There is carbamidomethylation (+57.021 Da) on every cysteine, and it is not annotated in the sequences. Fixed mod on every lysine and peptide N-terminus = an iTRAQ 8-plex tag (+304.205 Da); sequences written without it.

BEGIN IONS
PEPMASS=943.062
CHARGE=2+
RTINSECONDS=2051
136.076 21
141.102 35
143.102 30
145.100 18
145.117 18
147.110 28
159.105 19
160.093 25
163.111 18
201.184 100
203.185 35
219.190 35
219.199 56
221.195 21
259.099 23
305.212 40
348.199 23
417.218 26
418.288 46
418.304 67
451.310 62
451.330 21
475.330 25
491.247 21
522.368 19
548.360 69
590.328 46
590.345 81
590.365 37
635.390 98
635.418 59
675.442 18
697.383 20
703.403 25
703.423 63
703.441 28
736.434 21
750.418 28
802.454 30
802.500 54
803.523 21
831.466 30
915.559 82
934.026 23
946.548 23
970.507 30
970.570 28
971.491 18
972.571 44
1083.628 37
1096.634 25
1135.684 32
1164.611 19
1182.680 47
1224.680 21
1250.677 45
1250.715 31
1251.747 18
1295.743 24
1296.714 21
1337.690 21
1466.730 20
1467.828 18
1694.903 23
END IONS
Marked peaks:
  451.310 y1
  548.360 y2
  635.390 y3
  750.418 y4
  970.507 y6
  1182.680 y8
  1295.743 y9
  1467.828 y11
  418.304 b1
  590.345 b3
  703.423 b4
  802.500 b5
  915.559 b6
  1135.684 b8
  1250.677 b9
  1337.690 b10
  697.383 y10-NH3 2+
  934.026 p-H2O 2+
  136.076 imm. Y
  305.212 tag ion
Candidate sequences: {"LGDIVLGYDSPK": "99%"}
Modifications: only the fixed ones
Molecular formula: C72[13C]14H141N19[15N]2O25
Share of listed intensity explained: 42%
Backbone bonds with an ion: 9 of 11
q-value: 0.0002
Measured neutral mass: 1884.109 Da
Stretches of unproven order: G2-D3, G7-Y8

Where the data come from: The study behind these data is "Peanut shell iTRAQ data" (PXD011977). The sample under study is from Arachis hypogaea. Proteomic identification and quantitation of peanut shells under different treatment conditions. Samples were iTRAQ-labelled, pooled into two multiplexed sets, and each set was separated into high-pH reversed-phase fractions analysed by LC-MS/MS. Conditions of this sample: run type: fraction series; material: shell; extract: high-pH reversed-phase peptide fraction; itraq channels: mixed treatment conditions. The protease used was trypsin. The peptides were measured on TripleTOF 5600.